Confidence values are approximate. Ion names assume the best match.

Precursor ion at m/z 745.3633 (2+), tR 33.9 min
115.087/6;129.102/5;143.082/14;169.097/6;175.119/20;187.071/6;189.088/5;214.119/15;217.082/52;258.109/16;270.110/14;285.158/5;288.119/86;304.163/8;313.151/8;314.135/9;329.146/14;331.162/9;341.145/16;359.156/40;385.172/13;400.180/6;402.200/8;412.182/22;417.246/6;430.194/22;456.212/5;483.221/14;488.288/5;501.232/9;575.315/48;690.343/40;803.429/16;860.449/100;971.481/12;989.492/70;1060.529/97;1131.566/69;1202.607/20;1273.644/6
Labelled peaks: y8 (860.45) | y10 (1060.53) | b3 (288.12) | y9 (989.49) | y11 (1131.57) | b2 (217.08) | y5 (575.32) | b4 (359.16) | y6 (690.34) | b5-H2O (412.18) | b5 (430.19) | y12 (1202.61) | y1 (175.12) | b4-H2O (341.15) | y7 (803.43) | internal-DAA (258.11) | internal-AAA (214.12) | internal-AA (143.08) | internal-DAAA (329.15) | b3-H2O (270.11) | b6-H2O (483.22) | y9-H2O (971.48) | b6 (501.23) | a4 (331.16) | a5 (402.20) | y2 (304.16) | internal-AA-CO (115.09) | internal-DA (187.07) | y13 (1273.64) | y3 (417.25) | a2 (189.09) | y4 (488.29) | internal-AAAA (285.16)
Putative peptide: TDAAAAEGIDSAIER (99%)
Formula: C60H100N18O26; Precursor error: +4.3 ppm; Order taken from the database: T1-D2

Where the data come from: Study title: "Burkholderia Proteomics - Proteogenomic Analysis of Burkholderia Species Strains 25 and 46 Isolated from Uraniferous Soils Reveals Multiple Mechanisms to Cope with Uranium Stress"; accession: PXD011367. The sample under study is from Burkholderia sp. H5.7(2011). Sample conditions: strain: SRS-46; genome: SAMN08567954; material: cells; treatment: untreated (no uranium); dose: 0 µM uranium; time: 1 day; medium: 4 M medium with 0.04% yeast extract. The proteins had been digested by trypsin. Analysis was carried out on Q Exactive.